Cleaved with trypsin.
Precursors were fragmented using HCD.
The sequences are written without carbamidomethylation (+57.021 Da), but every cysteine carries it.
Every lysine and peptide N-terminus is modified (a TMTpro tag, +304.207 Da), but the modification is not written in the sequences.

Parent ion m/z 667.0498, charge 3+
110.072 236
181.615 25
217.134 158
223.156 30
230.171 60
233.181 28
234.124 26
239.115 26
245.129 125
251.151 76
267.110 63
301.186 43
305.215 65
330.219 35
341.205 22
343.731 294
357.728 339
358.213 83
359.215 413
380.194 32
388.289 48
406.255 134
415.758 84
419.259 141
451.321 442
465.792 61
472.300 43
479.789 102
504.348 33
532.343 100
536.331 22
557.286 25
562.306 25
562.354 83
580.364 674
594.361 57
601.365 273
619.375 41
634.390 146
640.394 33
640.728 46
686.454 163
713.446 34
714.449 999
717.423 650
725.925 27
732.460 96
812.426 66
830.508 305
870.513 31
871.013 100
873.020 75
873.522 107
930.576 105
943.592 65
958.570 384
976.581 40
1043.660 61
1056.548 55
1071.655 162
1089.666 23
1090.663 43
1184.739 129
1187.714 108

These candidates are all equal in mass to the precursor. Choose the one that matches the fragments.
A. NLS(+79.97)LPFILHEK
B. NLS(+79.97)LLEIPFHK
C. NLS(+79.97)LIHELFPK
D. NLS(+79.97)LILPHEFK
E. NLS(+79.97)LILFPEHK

(A)

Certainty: confident, 99%
Explained peaks: 451.321: y1, 580.364: y2, 717.423: y3, 359.215: y3^2, 830.508: y4, 415.758: y4^2, 943.592: y5, 472.300: y5^2, 1090.663: y6, 1187.714: y7, 594.361: y7^2, 419.259: b1, 532.343: b2, 812.426: b4, 1056.548: b6, 562.354: y2-18, 601.365: b3-98, 714.449: b4-98, 958.570: b6-98, 1071.655: b7-98, 1184.739: b8-98, 725.925: b10-98^2, 504.348: a2, 634.390: prec-98^3, 217.134: internal PF-28, 223.156: internal LH-28, 239.115: internal HE-28, 245.129: internal PF, 251.151: internal LH, 267.110: internal HE, 358.213: internal LPF, 380.194: internal LHE, 110.072: Imm-H, 305.215: tag ion